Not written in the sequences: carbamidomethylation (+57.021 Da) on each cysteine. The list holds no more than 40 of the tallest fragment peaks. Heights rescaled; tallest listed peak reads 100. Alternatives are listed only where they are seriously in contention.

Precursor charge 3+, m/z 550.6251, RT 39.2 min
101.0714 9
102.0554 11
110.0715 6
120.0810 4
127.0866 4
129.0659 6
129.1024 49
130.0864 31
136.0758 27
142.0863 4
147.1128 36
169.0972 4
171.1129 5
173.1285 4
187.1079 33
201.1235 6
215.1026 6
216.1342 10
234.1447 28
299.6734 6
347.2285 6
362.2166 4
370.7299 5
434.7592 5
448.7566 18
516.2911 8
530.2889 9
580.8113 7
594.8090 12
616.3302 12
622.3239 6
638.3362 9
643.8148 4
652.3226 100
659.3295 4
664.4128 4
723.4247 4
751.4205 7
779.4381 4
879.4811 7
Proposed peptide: GRRVEGIQYEDISK (very high)
Chemical formula: C70H116N22O24
Error: +0.1 ppm
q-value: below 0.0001
Organism: Mus musculus
Neutral mass: 1648.853 Da
Fragment matches: {"101.0714": "imm. Q", "102.0554": "imm. E", "129.1024": "y1-H2O", "130.0864": "y1-NH3", "136.0758": "imm. Y", "147.1128": "y1", "171.1129": "internal-GI", "173.1285": "internal-IS-CO", "201.1235": "internal-IS", "216.1342": "y2-H2O", "234.1447": "y2", "299.6734": "b5++", "347.2285": "y3", "448.7566": "b8++", "530.2889": "b9++", "594.8090": "b10++", "638.3362": "b6-NH3", "643.8148": "b11-NH3++", "652.3226": "b11++", "751.4205": "b7-NH3", "879.4811": "b8-NH3"}

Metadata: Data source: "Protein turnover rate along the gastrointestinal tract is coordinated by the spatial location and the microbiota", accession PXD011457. The biological source of the sample is Mus musculus. The sample: fraction: SAX fraction pH 11. Digestion protease: trypsin. Which fragmentation method? HCD.